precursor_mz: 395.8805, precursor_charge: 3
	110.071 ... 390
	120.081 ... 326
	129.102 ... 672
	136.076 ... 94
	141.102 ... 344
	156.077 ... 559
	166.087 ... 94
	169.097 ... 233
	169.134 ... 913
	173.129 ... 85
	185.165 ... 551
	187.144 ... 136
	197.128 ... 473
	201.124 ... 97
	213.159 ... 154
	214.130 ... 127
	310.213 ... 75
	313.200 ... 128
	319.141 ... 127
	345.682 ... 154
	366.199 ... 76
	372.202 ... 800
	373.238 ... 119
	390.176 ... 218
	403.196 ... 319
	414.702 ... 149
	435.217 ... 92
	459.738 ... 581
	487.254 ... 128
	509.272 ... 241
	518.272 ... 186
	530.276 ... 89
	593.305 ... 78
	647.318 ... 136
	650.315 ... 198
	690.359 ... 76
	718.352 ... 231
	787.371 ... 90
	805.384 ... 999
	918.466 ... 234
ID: APVISAEKAYH - confident
Modifications: none | Chemical formula: C54H84N14O16 | Monoisotopic mass: 1184.6190 Da | Mass error: +0.6 ppm | Share of listed intensity explained: 75% | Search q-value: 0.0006 | Neutral mass: 1184.620 Da | Order not shown by the fragments: none
Labelled peaks:
y7	805.384
PV-28 internal	169.134
y10^3	372.202
y8^2	459.738
y1	156.077
VI-28 internal	185.165
PV internal	197.128
imm(H)	110.071
a2	141.102
y7^2	403.196
y9^2	509.272
y8	918.466
b2	169.097
y6	718.352
y3	390.176
y4	518.272
VI internal	213.159
y5	647.318
y2	319.141
IS internal	201.124
imm(Y)	136.076
y7-18	787.371
IS-28 internal	173.129
PVI internal	310.213

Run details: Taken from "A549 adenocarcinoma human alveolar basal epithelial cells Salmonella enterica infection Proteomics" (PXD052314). The study covers Escherichia coli and Homo sapiens. Experimental condition: strain: A549; material: cells. Data were acquired on peptides that had not been treated with a protease. Instrument used: Orbitrap Exploris 480. Fragmentation used: HCD.